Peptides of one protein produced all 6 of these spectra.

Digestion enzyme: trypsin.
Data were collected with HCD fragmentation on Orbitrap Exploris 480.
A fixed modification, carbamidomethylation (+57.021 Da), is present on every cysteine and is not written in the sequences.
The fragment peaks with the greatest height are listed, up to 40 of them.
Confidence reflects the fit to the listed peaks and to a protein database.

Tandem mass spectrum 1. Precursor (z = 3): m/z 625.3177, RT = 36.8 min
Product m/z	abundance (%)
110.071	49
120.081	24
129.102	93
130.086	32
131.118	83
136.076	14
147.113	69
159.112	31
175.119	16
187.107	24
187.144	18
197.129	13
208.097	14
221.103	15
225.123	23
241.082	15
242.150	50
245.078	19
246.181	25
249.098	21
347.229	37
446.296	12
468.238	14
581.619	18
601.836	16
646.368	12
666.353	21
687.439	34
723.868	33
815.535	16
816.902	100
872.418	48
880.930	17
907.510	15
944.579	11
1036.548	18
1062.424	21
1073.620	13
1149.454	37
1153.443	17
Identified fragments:
- y15^2+, 816.902
- y1-H2O, 129.102
- y1, 147.113
- b2, 242.150
- y16-NH3^2+, 872.418
- y3, 347.229
- y7, 687.439
- y13^2+, 723.868
- y1-NH3, 130.086
- y2, 246.181
- b2-NH3, 225.123
- y12^2+, 666.353
- internal EN(deam), 245.078
- y16^2+, 880.930
- y8, 815.535
- y11^2+, 601.836
- y10, 1073.620
- y4, 446.296
- y9, 944.579
Hits: {"LQGEN(deam)EEEEKGAIVTVK": "very high"}

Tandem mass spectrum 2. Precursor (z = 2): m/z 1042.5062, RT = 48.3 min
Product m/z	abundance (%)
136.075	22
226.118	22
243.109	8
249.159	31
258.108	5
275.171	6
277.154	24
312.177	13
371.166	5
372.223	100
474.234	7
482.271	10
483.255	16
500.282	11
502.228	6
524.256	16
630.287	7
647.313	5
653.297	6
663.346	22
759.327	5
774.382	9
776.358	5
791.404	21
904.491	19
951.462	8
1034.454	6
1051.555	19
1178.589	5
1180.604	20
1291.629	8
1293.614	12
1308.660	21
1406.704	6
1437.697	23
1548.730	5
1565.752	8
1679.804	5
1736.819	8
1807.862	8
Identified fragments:
- y3, 372.223
- a2, 249.159
- b2, 277.154
- y11, 1437.697
- y5, 663.346
- internal QP, 226.118
- imm. Y, 136.075
- y6, 791.404
- y10, 1308.660
- y9, 1180.604
- y8, 1051.555
- y7, 904.491
- y4-NH3, 483.255
- b11, 1293.614
- y4, 500.282
- y4-H2O, 482.271
- y6-NH3, 774.382
- y12, 1565.752
- internal NQ, 243.109
- y14, 1736.819
- y10-NH3, 1291.629
- y15, 1807.862
- b6-NH3, 630.287
- y2, 275.171
- b5-NH3, 502.228
- y13, 1679.804
- b6, 647.313
- y12-NH3, 1548.730
- b7-NH3, 759.327
- internal AGNQ, 371.166
- b7, 776.358
- internal QE, 258.108
Hits: {"YLAGNQEQEFLQYQPQK": "very high"}

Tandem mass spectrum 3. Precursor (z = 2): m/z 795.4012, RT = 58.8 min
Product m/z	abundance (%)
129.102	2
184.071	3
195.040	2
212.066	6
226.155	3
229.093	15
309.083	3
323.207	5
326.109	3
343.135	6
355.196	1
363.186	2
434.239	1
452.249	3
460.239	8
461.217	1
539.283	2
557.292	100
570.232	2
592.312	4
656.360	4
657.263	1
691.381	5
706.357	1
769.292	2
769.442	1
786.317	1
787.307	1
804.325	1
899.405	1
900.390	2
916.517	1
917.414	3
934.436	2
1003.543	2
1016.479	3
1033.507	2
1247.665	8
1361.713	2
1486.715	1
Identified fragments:
- y5, 557.292
- b2, 229.093
- y4, 460.239
- y11, 1247.665
- b2-NH3, 212.066
- b3, 343.135
- internal PPK, 323.207
- internal PFSFLV, 691.381
- y6, 656.360
- internal PFSFL, 592.312
- b3-NH3, 326.109
- internal PK, 226.155
- internal PPKE, 452.249
- b8-NH3, 917.414
- b9-NH3, 1016.479
- y3, 363.186
- y9, 1003.543
- y5-H2O, 539.283
- b8, 934.436
- b9, 1033.507
- b5-NH3, 570.232
- y12, 1361.713
- b7-NH3, 804.325
- b6-NH3, 657.263
- y7, 769.442
- internal PKE, 355.196
- y8, 916.517
Hits: {"NNNPFSFLVPPKES": "very high"}

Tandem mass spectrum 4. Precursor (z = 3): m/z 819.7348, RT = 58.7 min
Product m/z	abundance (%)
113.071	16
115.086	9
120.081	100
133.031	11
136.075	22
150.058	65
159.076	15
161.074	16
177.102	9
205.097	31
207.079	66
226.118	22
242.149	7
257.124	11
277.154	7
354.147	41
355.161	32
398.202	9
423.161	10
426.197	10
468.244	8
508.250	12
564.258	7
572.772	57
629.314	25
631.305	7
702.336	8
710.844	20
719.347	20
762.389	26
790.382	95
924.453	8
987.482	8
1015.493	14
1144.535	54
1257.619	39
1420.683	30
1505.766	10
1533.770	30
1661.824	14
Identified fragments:
- imm. F, 120.081
- b7, 790.382
- y2, 207.079
- y1, 150.058
- b10^2+, 572.772
- b10, 1144.535
- y3, 354.147
- b11, 1257.619
- internal PQE, 355.161
- internal FG, 205.097
- b12, 1420.683
- b13, 1533.770
- a7, 762.389
- b11^2+, 629.314
- internal PQ, 226.118
- imm. Y, 136.075
- b6, 719.347
- b12^2+, 710.844
- b14, 1661.824
- b9, 1015.493
- b9^2+, 508.250
- internal QQ, 257.124
- a13, 1505.766
- internal APQE, 426.197
- internal FG-CO, 177.102
- internal PQEI, 468.244
- b12-NH3^2+, 702.336
- internal IQ, 242.149
- internal IY, 277.154
- b10-NH3^2+, 564.258
- internal PQEIY, 631.305
Hits: {"RPSYTNAPQEIYIQQGSGIFGM": "very high"}

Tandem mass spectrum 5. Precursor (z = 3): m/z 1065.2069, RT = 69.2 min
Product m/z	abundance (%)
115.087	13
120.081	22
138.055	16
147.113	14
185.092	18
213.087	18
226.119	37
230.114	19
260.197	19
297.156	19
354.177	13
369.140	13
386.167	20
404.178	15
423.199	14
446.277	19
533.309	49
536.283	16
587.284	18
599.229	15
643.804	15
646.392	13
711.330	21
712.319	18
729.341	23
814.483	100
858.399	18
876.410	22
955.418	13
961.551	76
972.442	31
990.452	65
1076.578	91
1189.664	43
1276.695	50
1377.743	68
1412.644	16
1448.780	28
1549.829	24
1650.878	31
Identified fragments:
- y7, 814.483
- y9, 1076.578
- y8, 961.551
- y12, 1377.743
- b9, 990.452
- y11, 1276.695
- y4, 533.309
- y10, 1189.664
- internal PQ, 226.119
- y15, 1650.878
- b9-H2O, 972.442
- y13, 1448.780
- y14, 1549.829
- b7, 729.341
- b8, 876.410
- imm. F, 120.081
- b7-H2O, 711.330
- b4-H2O, 386.167
- internal PQA, 297.156
- y3, 446.277
- b2, 230.114
- y2, 260.197
- internal PDIFN, 587.284
- b2-NH3, 213.087
- b7-NH3, 712.319
- b8-H2O, 858.399
- internal SP, 185.092
- b14-H2O, 1412.644
- b6-NH3, 599.229
- b4, 404.178
- y1, 147.113
- y5, 646.392
- internal PQAG, 354.177
Hits: {"QTSSPDIFNPQAGSITTATSLDFPALSWLK": "very high"}

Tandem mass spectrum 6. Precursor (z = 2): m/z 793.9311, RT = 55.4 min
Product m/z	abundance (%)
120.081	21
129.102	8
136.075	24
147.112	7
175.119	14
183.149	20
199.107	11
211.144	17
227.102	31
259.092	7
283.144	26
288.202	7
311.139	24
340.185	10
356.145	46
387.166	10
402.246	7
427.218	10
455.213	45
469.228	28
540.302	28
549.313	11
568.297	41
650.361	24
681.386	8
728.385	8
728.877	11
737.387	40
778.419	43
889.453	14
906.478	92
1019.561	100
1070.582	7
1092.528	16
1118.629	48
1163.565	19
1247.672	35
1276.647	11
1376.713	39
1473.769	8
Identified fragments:
- y8, 1019.561
- y7, 906.478
- y9, 1118.629
- internal PEE, 356.145
- internal PEEV, 455.213
- y6, 778.419
- b5, 568.297
- y12^2+, 737.387
- y11, 1376.713
- y10, 1247.672
- internal PE, 227.102
- b4, 469.228
- a5, 540.302
- y5, 650.361
- imm. F, 120.081
- a2, 183.149
- b2, 211.144
- y7-NH3, 889.453
- y1, 175.119
- y4, 549.313
- internal PE-CO, 199.107
- y12-NH3^2+, 728.877
- b3, 340.185
- y12-H2O^2+, 728.385
- b6, 681.386
- y12, 1473.769
- y2, 288.202
- internal EE, 259.092
- y3, 402.246
Hits: {"LPEEVIQQTFNLR": "very high"}

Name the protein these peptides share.
Glycinin G3 (GY3, P11828, Glycine max).

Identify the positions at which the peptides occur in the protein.
RPSYTNAPQEIYIQQGSGIFGM (81-102), YLAGNQEQEFLQYQPQK (180-196), LQGENEEEEKGAIVTVK (242-258), QTSSPDIFNPQAGSITTATSLDFPALSWLK (313-342), LPEEVIQQTFNLR (441-453), NNNPFSFLVPPKES (462-475).

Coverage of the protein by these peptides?
Residues covered: 113; residues in the protein: 481; coverage: 23%.